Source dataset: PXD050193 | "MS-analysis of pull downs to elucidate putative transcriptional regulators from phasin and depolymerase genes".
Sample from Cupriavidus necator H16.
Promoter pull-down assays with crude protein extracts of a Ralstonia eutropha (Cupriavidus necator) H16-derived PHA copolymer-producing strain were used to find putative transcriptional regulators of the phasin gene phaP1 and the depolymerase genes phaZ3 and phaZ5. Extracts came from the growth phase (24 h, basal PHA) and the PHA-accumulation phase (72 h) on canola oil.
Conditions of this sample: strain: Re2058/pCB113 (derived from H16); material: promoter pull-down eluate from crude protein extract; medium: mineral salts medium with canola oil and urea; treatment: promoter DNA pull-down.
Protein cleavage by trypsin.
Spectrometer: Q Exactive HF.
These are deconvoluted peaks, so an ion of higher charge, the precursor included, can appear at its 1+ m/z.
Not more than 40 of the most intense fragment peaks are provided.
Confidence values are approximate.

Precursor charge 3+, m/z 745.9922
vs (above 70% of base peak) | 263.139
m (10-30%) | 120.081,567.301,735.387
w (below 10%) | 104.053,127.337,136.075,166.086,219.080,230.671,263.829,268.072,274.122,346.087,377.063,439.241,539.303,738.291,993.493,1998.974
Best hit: (cam)-RPQQPASNGFEDMDDDIPF
Confidence: toss-up
Fragment ions: immonium M = 104.053 | immonium F = 120.081 | y1 = 166.086 | y2 = 263.139 | internal-DDD = 346.087 | b3 = 439.241 | a4 = 539.303 | b4 = 567.301 | b6 = 735.387 | b9 = 993.493